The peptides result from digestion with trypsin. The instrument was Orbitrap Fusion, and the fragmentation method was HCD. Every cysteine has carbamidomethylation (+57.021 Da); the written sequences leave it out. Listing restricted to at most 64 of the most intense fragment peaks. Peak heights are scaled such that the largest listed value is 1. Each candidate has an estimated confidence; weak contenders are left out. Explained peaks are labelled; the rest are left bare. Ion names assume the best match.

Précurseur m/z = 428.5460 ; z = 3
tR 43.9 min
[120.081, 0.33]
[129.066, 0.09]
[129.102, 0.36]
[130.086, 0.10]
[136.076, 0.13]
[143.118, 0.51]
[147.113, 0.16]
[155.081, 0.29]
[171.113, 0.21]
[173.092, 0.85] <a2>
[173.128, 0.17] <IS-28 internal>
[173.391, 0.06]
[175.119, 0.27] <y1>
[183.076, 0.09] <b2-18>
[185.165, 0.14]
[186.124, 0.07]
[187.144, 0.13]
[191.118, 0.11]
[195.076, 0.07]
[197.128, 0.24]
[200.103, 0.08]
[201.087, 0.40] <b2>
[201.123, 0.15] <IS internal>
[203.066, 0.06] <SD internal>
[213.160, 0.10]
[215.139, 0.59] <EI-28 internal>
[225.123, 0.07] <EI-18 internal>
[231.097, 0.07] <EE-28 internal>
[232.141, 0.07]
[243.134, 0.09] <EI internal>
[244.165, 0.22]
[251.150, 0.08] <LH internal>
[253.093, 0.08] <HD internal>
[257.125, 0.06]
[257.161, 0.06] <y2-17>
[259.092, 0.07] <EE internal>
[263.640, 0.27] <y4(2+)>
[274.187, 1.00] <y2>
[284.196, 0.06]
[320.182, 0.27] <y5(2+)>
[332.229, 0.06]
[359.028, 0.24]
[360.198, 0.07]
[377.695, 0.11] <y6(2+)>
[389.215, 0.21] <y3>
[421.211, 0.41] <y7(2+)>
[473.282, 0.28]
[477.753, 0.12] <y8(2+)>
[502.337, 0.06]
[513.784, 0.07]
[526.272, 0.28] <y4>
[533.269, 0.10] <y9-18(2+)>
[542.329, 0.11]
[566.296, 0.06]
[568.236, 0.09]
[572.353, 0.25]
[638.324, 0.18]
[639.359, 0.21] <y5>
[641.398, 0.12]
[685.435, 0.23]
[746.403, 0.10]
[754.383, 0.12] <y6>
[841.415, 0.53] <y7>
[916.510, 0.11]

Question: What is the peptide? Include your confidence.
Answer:
1) AEEISDLHDVR (0.99)

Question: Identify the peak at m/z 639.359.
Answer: The annotation at m/z 639.359 is y5, which stands for the last 5 residues (LHDVR), charge 1+.